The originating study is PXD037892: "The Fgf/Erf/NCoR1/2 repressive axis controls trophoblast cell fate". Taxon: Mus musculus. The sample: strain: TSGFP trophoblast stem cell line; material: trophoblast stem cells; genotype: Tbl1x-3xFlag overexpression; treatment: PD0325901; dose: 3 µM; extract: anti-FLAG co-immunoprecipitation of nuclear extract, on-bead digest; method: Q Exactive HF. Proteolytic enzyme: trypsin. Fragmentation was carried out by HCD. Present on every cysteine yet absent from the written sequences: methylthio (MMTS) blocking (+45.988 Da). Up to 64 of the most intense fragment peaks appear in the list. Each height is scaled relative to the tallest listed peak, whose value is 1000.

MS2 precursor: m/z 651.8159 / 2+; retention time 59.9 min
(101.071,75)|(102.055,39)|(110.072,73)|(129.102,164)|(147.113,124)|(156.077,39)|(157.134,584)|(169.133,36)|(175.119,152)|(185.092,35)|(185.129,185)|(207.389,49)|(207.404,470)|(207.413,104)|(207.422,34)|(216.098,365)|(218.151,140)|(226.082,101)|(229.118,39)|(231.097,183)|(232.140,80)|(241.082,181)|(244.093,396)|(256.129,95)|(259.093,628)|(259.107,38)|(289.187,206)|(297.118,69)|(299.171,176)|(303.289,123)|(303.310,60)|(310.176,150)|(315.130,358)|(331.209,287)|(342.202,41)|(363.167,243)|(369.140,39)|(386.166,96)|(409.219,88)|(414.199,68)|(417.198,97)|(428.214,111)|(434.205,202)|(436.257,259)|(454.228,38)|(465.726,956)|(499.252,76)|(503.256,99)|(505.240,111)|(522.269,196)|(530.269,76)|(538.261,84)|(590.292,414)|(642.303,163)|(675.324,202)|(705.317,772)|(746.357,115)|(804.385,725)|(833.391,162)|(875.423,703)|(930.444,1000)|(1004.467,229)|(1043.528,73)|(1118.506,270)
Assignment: AINEAVDSGDVGR (99%)
Calculated monoisotopic mass: 1301.6212 Da | Explained intensity: 40% | Backbone bonds with an ion: 10 of 12 | Measured neutral mass: 1301.617 Da | Peptide ends: one end was not made by the enzyme | Order not shown by the fragments: A1-I2, G9-D10
Fragment matches:
(101.071,75) unknown|(102.055,39) E immonium|(110.072,73) unknown|(129.102,164) unknown|(147.113,124) unknown|(156.077,39) unknown|(157.134,584) a2|(169.133,36) unknown|(175.119,152) y1|(185.092,35) unknown|(185.129,185) b2|(207.389,49) unknown|(207.404,470) unknown|(207.413,104) unknown|(207.422,34) unknown|(216.098,365) unknown|(218.151,140) unknown|(226.082,101) unknown|(229.118,39) unknown|(231.097,183) unknown|(232.140,80) y2|(241.082,181) unknown|(244.093,396) unknown|(256.129,95) unknown|(259.093,628) unknown|(259.107,38) unknown|(289.187,206) unknown|(297.118,69) int. NEA-H2O|(299.171,176) b3|(303.289,123) unknown|(303.310,60) unknown|(310.176,150) unknown|(315.130,358) int. NEA|(331.209,287) y3|(342.202,41) unknown|(363.167,243) unknown|(369.140,39) unknown|(386.166,96) unknown|(409.219,88) unknown|(414.199,68) int. NEAV|(417.198,97) unknown|(428.214,111) b4|(434.205,202) unknown|(436.257,259) unknown|(454.228,38) unknown|(465.726,956) unknown|(499.252,76) b5|(503.256,99) y5|(505.240,111) unknown|(522.269,196) unknown|(530.269,76) unknown|(538.261,84) unknown|(590.292,414) y6|(642.303,163) unknown|(675.324,202) unknown|(705.317,772) y7|(746.357,115) unknown|(804.385,725) y8|(833.391,162) unknown|(875.423,703) y9|(930.444,1000) unknown|(1004.467,229) y10|(1043.528,73) unknown|(1118.506,270) y11